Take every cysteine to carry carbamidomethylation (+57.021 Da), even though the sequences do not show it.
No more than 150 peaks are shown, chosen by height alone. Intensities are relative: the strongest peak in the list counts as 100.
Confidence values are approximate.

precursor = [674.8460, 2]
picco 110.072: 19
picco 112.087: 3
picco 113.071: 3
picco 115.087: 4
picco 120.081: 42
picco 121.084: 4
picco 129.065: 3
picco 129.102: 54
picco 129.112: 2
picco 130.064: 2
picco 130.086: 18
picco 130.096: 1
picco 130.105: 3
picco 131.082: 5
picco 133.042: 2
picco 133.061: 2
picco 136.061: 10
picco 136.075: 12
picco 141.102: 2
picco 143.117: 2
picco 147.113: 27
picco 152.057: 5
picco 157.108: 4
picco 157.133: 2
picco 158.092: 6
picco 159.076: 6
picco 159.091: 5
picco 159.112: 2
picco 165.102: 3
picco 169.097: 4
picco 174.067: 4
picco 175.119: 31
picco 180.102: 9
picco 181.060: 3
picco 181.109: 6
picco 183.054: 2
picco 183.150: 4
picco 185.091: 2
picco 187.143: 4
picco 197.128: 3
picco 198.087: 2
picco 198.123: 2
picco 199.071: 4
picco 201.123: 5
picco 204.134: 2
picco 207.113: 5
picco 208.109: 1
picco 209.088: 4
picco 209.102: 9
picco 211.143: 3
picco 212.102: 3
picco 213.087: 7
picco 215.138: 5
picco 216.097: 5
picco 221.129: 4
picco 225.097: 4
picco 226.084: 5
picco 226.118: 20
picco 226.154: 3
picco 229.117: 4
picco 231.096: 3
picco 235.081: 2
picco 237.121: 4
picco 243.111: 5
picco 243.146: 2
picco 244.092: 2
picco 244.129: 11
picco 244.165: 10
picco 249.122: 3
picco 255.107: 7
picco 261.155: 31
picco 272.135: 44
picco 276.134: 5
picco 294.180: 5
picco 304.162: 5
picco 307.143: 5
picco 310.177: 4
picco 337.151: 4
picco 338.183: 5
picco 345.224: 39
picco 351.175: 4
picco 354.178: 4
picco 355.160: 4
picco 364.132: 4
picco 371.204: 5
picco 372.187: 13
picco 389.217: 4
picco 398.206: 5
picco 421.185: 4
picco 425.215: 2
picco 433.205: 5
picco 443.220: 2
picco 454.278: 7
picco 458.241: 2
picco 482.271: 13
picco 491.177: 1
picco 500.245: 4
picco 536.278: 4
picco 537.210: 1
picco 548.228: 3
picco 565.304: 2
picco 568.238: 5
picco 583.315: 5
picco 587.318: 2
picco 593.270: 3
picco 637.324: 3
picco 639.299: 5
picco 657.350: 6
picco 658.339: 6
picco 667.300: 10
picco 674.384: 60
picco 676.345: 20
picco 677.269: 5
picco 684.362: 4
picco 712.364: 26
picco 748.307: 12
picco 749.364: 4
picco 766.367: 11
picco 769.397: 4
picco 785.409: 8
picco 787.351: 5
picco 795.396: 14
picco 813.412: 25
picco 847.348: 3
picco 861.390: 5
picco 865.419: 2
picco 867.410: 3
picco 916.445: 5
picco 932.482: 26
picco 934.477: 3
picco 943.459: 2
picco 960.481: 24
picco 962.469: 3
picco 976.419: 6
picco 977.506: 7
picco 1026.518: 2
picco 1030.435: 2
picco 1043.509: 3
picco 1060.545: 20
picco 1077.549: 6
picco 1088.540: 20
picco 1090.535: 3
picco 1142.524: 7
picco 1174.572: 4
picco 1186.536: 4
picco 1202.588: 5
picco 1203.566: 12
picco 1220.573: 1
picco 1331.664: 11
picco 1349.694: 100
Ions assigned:
| m/z | ion |
|---|---|
| 147.113 | y(1) |
| 261.155 | y(2) |
| 389.217 | y(3) |
| 536.278 | y(4) |
| 637.324 | y(5) |
| 766.367 | y(6) |
| 867.410 | y(7) |
| 1077.549 | y(9) |
| 272.135 | b(2) |
| 482.271 | b(4) |
| 583.315 | b(5) |
| 712.364 | b(6) |
| 813.412 | b(7) |
| 960.481 | b(8) |
| 1088.540 | b(9) |
| 1202.588 | b(10) |
| 129.102 | y(1)-H2O |
| 130.086 | y(1)-NH3 |
| 243.146 | y(2)-H2O |
| 244.129 | y(2)-NH3 |
| 371.204 | y(3)-H2O |
| 372.187 | y(3)-NH3 |
| 425.215 | y(7)-H2O^2+ |
| 1060.545 | y(9)-NH3 |
| 1174.572 | y(10)-H2O |
| 255.107 | b(2)-NH3 |
| 351.175 | b(3)-H2O |
| 565.304 | b(5)-H2O |
| 795.396 | b(7)-H2O |
| 398.206 | b(7)-H2O^2+ |
| 943.459 | b(8)-NH3 |
| 593.270 | b(10)-NH3^2+ |
| 129.112 | a(1) |
| 454.278 | a(4) |
| 932.482 | a(8) |
| 112.087 | R-NH3 immonium |
| 120.081 | F immonium |
| 121.084 | F immonium isotope |
Peptide: RDPITETFQNK
Posterior probability: 99%
Mods: none
Calculated mass: 1347.6783 Da
Precursor error: -0.6 ppm
Intensity explained: 40%
Cleavages seen: 8 of 10
Measured neutral mass: 1347.677 Da

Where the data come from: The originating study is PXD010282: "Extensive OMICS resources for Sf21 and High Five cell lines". The study covers Spodoptera frugiperda and Trichoplusia ni. Conditions of this sample: strain: Sf21; material: cells; extract: tryptic peptides, high pH reversed-phase prefractionated; method: MaxQuant Andromeda peak list, HCD FTMS. For digestion, trypsin was used. Peaks come from MaxQuant's processed lists, in which most multiply charged fragments are given as 1+.